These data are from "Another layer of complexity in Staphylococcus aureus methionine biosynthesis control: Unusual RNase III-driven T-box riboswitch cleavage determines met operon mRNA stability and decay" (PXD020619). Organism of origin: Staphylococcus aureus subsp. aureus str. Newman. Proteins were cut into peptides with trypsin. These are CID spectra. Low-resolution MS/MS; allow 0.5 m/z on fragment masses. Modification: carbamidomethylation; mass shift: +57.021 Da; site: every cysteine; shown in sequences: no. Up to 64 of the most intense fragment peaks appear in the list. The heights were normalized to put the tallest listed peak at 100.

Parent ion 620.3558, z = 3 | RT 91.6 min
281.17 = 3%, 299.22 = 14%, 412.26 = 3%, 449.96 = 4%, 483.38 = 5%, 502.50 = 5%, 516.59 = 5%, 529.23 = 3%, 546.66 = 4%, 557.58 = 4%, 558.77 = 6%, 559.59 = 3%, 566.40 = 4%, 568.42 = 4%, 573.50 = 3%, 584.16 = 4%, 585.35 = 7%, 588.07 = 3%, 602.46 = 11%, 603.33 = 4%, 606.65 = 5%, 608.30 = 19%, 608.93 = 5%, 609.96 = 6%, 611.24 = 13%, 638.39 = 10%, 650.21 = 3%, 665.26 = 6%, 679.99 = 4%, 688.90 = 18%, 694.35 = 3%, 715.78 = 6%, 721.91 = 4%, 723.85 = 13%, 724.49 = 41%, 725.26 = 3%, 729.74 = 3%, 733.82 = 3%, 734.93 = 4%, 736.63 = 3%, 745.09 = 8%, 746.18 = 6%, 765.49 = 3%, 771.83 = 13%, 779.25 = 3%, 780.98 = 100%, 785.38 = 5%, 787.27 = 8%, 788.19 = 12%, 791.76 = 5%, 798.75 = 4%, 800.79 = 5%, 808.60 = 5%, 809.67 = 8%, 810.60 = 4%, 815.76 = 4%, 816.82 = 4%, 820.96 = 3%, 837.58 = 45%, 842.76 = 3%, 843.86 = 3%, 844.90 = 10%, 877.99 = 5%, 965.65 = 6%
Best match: NAIIATGSR[Label:13C(6)15N(4)]PIEIPNFK[Label:13C(6)15N(2)]
Reliability: secure, 99%
Close rivals: none close
PTMs: a heavy SILAC label on R9 and a heavy SILAC label on K17; Formula: C71[13C]12H137N17[15N]6O24; Calculated mass: 1858.0432 Da; Error: +1.3 ppm; Matched intensity: 48%; Backbone bonds with an ion: 6 of 16; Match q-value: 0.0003; Measured neutral mass: 1858.046 Da
Fragment ions:
| m/z | ion |
|---|---|
| 281.17 | b3-18 |
| 299.22 | b3 |
| 412.26 | b4 |
| 608.30 | y5-18 or b12-18^2 |
| 638.39 | y11^2 |
| 688.90 | y12^2 |
| 724.49 | y13^2 |
| 780.98 | y14^2 |
| 837.58 | y15^2 |
| 965.65 | y8 |